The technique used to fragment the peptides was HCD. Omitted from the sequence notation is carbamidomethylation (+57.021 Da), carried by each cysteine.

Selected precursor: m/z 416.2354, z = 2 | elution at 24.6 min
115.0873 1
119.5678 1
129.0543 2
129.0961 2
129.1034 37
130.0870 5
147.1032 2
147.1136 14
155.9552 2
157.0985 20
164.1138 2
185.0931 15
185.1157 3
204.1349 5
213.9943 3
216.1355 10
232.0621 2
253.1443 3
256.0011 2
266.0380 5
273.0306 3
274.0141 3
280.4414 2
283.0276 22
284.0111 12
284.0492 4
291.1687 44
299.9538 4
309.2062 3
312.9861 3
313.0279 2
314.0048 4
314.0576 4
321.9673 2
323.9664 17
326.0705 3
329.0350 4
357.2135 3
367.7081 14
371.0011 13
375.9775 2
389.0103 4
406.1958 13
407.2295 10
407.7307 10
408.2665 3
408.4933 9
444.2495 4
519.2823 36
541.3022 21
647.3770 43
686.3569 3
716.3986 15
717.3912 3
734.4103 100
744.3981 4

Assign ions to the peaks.
y_1 +K (147.1136); y_2 +G (204.1349); y_3 +S (291.1687); y_4 +D (406.1958); y_5 +L (519.2823); y_6 +K (647.3770); y_7 +S (734.4103); y_7^2 (367.7081); b_2 +PS (185.0931); b_5 +KLD (541.3022); y_1-H2O (129.1034); y_1-NH3 (130.0870); y_7-H2O (716.3986); b_4-H2O (408.2665); a_2 (157.0985); precursor-H2O^2 (407.2295); int SK (216.1355); int KLD (357.2135); int SKLD (444.2495); precursor-H2O^2 iso1 (407.7307)

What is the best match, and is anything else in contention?
PSKLDSGK (confident)

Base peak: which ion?
The ion y_7 accounts for m/z 734.4103: the last 7 residues (SKLDSGK), charge 1+.

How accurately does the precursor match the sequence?
The deviation from the calculated m/z of 416.2322 is +7.8 ppm.

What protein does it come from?
Heat shock protein HSP 90-alpha A2 (HSP90AA2P, Q14568), residues 67 to 74 (shared; other genes: 5).

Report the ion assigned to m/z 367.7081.
At m/z 367.7081: y_7^2, corresponding to the last 7 residues (SKLDSGK), charge 2+.